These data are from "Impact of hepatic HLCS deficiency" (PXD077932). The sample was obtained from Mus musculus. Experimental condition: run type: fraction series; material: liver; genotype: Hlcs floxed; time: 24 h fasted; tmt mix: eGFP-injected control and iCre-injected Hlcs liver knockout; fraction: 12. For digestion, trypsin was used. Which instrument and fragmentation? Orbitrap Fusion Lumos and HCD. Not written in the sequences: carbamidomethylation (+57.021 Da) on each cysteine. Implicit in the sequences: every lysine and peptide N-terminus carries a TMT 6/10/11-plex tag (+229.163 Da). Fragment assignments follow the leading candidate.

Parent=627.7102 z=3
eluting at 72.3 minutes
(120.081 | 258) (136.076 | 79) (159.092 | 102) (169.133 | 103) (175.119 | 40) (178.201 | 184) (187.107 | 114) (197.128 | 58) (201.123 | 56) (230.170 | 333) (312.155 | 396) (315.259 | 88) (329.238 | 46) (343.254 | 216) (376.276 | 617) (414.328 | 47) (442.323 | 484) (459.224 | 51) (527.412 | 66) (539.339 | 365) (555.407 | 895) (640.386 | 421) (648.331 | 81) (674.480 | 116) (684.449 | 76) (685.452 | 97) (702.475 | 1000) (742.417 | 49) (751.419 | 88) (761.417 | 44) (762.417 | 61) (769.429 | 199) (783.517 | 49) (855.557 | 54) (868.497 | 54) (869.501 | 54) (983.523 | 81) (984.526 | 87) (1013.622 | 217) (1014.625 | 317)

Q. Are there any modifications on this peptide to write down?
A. Nope.

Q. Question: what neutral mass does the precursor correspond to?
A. Take the m/z, subtract 1.00728, multiply what remains by 3, and you get 1880.109 Da.

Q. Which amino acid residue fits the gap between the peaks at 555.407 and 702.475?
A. The gap amounts to 147.068; the matching residue is phenylalanine (F) at residue mass 147.068.

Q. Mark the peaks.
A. 120.08 F immonium, 136.08 Y immonium, 169.13 int. PV-CO, 197.13 int. PV, 230.17 whole tag, 312.16 int. PVD, 315.26 a1, 343.25 b1, 376.28 y1, 414.33 a2, 442.32 b2, 459.22 int. FPVD, 527.41 a3, 539.34 y2, 555.41 b3, 640.39 y3, 674.48 a4, 702.48 b4, 751.42 y4-H2O, 761.42 y11-NH3^2+, 769.43 y4, 868.50 y5, 869.50 y5 13C, 983.52 y6, 984.53 y6 13C, 1013.62 b7

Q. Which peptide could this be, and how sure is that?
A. IVIFPVDVETYK, 0.99

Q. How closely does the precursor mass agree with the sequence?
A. The error is +1.2 ppm, given a calculated m/z of 627.7094.

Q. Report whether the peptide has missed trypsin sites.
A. No, none.